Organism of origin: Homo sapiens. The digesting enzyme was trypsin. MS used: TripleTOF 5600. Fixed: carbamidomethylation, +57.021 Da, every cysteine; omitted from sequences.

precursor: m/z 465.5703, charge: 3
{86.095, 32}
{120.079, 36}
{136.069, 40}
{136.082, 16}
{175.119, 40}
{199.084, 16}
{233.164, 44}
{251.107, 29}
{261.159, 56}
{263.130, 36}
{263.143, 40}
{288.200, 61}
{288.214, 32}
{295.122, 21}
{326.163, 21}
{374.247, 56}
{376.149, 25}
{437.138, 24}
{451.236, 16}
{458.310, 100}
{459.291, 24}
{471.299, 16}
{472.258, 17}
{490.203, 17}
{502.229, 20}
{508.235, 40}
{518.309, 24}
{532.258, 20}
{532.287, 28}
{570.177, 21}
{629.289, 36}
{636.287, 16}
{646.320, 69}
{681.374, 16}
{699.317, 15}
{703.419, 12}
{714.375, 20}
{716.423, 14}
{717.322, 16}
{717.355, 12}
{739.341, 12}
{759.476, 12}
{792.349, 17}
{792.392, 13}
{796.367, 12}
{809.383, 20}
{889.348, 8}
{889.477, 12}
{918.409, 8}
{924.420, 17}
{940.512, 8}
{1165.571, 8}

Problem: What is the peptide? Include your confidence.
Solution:
1. FLIPDYNDEIR, almost certain

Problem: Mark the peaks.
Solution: Imm-L/I at 86.095, Imm-F at 120.079, y1 at 175.119, a2 at 233.164, b2 at 261.159, y2 at 288.200, b3 at 374.247, b4 at 471.299, y8-H2O++ at 502.229, y5-NH3 at 629.289, y5 at 646.320, y6-NH3 at 792.349, y6 at 809.383, y7 at 924.420

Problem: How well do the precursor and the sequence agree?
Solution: Theory gives m/z 465.5699; the error is then +0.9 ppm.

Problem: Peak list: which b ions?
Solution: b2, b3 and b4.